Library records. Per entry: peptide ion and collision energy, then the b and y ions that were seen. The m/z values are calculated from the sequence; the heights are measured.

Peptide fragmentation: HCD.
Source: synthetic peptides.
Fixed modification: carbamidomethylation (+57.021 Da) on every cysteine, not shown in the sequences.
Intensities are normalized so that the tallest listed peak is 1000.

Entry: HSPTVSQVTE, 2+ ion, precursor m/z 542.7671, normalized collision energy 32
[148.060, 384] y1
[225.098, 247] b2
[249.108, 1000] y2
[261.637, 42] b5²⁺
[305.153, 84] b6²⁺
[348.177, 51] y3
[369.182, 46] b7²⁺
[418.717, 42] b8²⁺
[423.199, 104] b4
[469.241, 121] b9²⁺
[522.267, 339] b5
[563.267, 12] y5
[609.299, 104] b6
[737.358, 782] b7
[836.426, 459] b8
[937.474, 57] b9

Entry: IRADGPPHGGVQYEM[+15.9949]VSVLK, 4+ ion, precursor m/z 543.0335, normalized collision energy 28
[147.113, 87] y1
[260.197, 96] y2
[305.669, 10] b6²⁺
[346.704, 24] y6²⁺
[359.265, 33] y3
[395.876, 34] b12³⁺
[411.225, 17] y7²⁺
[422.725, 44] b8²⁺
[446.297, 210] y4
[451.236, 50] b9²⁺
[456.257, 116] b4
[479.746, 164] b10²⁺
[492.757, 24] y8²⁺
[513.278, 36] b5
[529.281, 545] b11²⁺
[542.256, 23] b15³⁺
[545.366, 203] y5
[593.310, 1000] b12²⁺
[604.290, 10] b17³⁺
[674.841, 349] b13²⁺
[692.401, 337] y6
[739.363, 142] b14²⁺
[812.880, 86] b15²⁺
[821.444, 143] y7
[844.442, 29] b8
[905.931, 8] b17²⁺
[984.507, 69] y8
[1057.554, 11] b11

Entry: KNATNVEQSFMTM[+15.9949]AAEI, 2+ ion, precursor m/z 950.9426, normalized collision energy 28
[403.219, 216] y4
[529.273, 195] b5
[628.341, 1000] b6
[676.319, 492] b12²⁺
[749.837, 487] b13²⁺
[757.384, 458] b7
[785.355, 869] b14²⁺
[820.874, 275] b15²⁺
[885.442, 697] b8
[972.474, 377] b9
[1119.543, 580] b10
[1250.583, 558] b11

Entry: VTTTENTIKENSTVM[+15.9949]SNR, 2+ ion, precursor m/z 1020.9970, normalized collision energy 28
[175.119, 185] y1
[201.123, 40] b2
[289.162, 36] y2
[376.194, 261] y3
[523.229, 387] y4
[532.261, 154] b5
[622.298, 147] y5
[646.304, 141] b6
[698.348, 61] y12²⁺
[723.345, 256] y6
[747.352, 214] b7
[755.370, 534] y13²⁺
[810.377, 223] y7
[819.891, 162] y14²⁺
[860.436, 335] b8
[870.415, 297] y15²⁺
[920.939, 603] y16²⁺
[924.420, 674] y8
[971.463, 357] y17²⁺
[1053.463, 853] y9
[1117.573, 666] b10
[1181.558, 1000] y10
[1231.616, 207] b11
[1294.642, 302] y11
[1395.690, 170] y12
[1509.733, 187] y13
[1518.765, 65] b14

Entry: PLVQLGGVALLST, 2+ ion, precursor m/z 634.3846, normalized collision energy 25
[120.066, 69] y1
[207.098, 719] y2
[211.144, 74] b2
[310.213, 78] b3
[320.182, 172] y3
[433.266, 45] y4
[438.271, 103] b4
[504.303, 72] y5
[551.355, 149] b5
[608.377, 40] b6
[665.398, 35] b7
[717.414, 32] y8
[764.466, 231] b8
[830.498, 20] y9
[835.504, 565] b9
[948.588, 1000] b10
[958.557, 23] y10
[1061.672, 511] b11
[1148.704, 25] b12

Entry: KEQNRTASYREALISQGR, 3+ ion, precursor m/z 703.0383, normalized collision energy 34
[175.119, 1000] y1
[232.140, 127] y2
[258.145, 104] b2
[360.199, 102] y3
[447.231, 609] y4
[515.294, 90] y9²⁺
[539.767, 74] b9²⁺
[560.315, 747] y5
[596.825, 279] y10²⁺
[617.818, 381] b10²⁺
[640.341, 111] y11²⁺
[656.347, 160] b5
[673.399, 517] y6
[675.860, 205] y12²⁺
[682.339, 471] b11²⁺
[717.858, 111] b12²⁺
[726.384, 591] y13²⁺
[744.436, 691] y7
[774.400, 486] b13²⁺
[830.942, 483] b14²⁺
[873.479, 748] y8
[874.458, 473] b15²⁺
[925.485, 96] y16²⁺
[938.487, 258] b16²⁺
[966.998, 364] b17²⁺
[1078.528, 209] b9

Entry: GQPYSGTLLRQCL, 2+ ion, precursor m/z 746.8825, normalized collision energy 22
[186.087, 94] b2
[283.140, 10] b3
[292.133, 24] y2
[420.191, 18] y3
[446.203, 17] b4
[524.284, 1] y9²⁺
[533.235, 22] b5
[576.292, 52] y4
[590.257, 6] b6
[654.342, 1000] y11²⁺
[681.335, 36] b12²⁺
[689.376, 41] y5
[691.305, 8] b7
[718.372, 2] y12²⁺
[802.460, 18] y6
[804.389, 14] b8
[903.508, 13] y7
[917.473, 20] b9
[960.530, 45] y8
[1047.562, 55] y9
[1073.574, 18] b10
[1201.632, 16] b11
[1210.625, 12] y10
[1307.678, 112] y11

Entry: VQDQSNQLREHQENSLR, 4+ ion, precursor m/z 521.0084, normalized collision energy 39
[175.119, 474] y1
[228.134, 210] b2
[288.203, 67] y2
[343.161, 32] b3
[373.693, 26] y6²⁺
[375.235, 159] y3
[390.199, 11] y9³⁺
[427.893, 9] y10³⁺
[442.223, 105] y7²⁺
[470.580, 16] y11³⁺
[489.278, 389] y4
[506.744, 28] y8²⁺
[508.594, 36] y12³⁺
[537.605, 62] y13³⁺
[558.252, 19] b5
[569.600, 63] b14³⁺
[580.291, 21] y14³⁺
[584.794, 275] y9²⁺
[618.321, 476] y5
[618.633, 32] y15³⁺
[641.337, 412] y10²⁺
[705.366, 295] y11²⁺
[746.379, 504] y6
[762.387, 451] y12²⁺
[805.903, 1000] y13²⁺
[869.933, 162] y14²⁺
[883.438, 134] y7
[927.446, 116] y15²⁺
[1012.481, 71] y8

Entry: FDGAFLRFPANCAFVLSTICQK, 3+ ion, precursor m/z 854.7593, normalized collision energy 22
[147.113, 51] y1
[263.103, 55] b2
[275.171, 48] y2
[320.124, 62] b3
[391.161, 83] b4
[425.229, 28] y7²⁺
[435.202, 214] y3
[474.763, 30] y8²⁺
[538.230, 44] b5
[548.286, 172] y4
[548.297, 172] y9²⁺
[618.812, 50] b11²⁺
[649.334, 210] y5
[698.827, 166] b12²⁺
[720.852, 73] y12²⁺
[734.346, 408] b13²⁺
[736.366, 650] y6
[804.897, 66] y14²⁺
[807.415, 85] b7
[807.880, 554] b14²⁺
[849.450, 1000] y7
[857.414, 623] b15²⁺
[878.431, 81] y15²⁺
[913.956, 231] b16²⁺
[948.518, 344] y8
[954.483, 84] b8
[956.482, 88] y16²⁺
[957.472, 99] b17²⁺
[1013.024, 96] y17²⁺
[1086.558, 89] y18²⁺
[1095.587, 305] y9
[1122.573, 80] b10
[1150.588, 101] y20²⁺
[1166.624, 61] y10
[1208.101, 31] y21²⁺
[1236.616, 45] b11
[1467.684, 47] b13